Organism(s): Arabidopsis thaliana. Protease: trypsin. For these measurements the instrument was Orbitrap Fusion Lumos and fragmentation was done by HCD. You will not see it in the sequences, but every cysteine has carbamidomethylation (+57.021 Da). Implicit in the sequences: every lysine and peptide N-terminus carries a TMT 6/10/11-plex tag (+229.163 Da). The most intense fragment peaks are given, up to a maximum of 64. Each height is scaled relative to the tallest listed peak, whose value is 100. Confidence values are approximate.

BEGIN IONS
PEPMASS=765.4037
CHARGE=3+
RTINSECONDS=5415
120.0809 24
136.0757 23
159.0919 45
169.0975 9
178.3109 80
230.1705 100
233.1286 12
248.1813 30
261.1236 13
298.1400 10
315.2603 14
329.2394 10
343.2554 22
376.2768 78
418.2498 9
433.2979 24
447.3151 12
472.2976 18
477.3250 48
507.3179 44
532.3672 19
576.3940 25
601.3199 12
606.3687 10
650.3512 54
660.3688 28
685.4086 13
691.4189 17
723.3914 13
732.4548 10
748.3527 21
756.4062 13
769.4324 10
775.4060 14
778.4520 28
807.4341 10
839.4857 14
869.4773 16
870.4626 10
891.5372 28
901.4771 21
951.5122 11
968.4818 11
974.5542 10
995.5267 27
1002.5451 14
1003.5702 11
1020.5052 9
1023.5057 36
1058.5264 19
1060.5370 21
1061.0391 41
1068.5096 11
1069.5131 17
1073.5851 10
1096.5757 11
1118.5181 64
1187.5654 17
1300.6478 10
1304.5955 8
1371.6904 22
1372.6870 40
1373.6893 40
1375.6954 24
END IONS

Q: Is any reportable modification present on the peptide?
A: Negative.

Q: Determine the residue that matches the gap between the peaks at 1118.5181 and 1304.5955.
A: For a gap of 186.0774, the match is tryptophan (W), with residue mass 186.0793.

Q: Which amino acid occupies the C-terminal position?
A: Residue: lysine (K).

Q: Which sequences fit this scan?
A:
1) TSLEDNNDWVLSDVTK [0.99]

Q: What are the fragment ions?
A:
- 376.2768: y1
- 477.3250: y2
- 576.3940: y3
- 691.4189: y4
- 778.4520: y5
- 891.5372: y6
- 418.2498: b2
- 775.4060: b5
- 1118.5181: b8
- 1304.5955: b9
- 159.0919: imm(W)
- 230.1705: cleaved tag

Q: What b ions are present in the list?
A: b2, b5, b8 and b9.

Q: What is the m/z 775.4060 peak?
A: Ion b5 is the peak at m/z 775.4060: the first 5 residues (TSLED), charge 1+.